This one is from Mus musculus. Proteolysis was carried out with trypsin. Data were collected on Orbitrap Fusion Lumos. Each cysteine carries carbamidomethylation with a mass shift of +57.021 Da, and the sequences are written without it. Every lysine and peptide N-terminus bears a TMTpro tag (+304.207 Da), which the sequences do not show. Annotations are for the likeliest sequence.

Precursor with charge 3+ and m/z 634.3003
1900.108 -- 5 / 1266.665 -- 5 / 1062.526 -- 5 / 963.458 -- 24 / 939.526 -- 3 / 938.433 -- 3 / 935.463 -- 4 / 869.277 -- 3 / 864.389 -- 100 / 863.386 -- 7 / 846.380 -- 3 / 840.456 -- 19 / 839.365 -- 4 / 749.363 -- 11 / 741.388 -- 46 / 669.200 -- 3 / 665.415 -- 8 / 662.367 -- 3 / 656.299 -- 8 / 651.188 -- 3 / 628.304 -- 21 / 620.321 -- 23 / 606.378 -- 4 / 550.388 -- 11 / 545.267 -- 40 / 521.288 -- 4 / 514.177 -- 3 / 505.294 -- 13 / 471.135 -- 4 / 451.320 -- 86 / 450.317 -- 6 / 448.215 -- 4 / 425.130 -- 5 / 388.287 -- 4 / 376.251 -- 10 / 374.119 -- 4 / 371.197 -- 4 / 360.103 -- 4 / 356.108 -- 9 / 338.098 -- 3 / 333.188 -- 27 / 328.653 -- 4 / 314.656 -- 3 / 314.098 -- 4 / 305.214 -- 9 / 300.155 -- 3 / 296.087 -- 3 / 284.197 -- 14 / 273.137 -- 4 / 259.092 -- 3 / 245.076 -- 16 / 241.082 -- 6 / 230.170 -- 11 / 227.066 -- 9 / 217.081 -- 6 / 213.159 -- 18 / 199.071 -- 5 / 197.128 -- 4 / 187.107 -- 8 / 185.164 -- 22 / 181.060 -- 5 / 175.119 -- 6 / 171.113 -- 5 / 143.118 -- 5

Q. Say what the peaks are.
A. 175.12 y1, 333.19 y3, 448.22 y4, 545.27 y5, 273.14 y5 2+, 839.37 y7, 938.43 y8, 376.25 b1, 505.29 b2, 620.32 b3, 749.36 b4, 864.39 b5, 963.46 b6, 1062.53 b7, 314.66 y6-H3PO4 2+, 741.39 y7-H3PO4, 371.20 y7-H3PO4 2+, 840.46 y8-H3PO4, 939.53 y9-H3PO4, 846.38 b5-H2O, 935.46 a6, 185.16 int(VL-CO), 213.16 int(VL), 217.08 int(ED-CO), 227.07 int(ED-H2O), 245.08 int(ED), 356.11 int(EDE-H2O), 360.10 int(DED), 374.12 int(EDE), 305.21 cleaved tag

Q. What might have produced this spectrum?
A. AEDEDVVLT[+79.9663]PDGTR
Assignment confidence: 0.99

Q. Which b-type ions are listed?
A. b1, b2, b3, b4, b5, b6 and b7.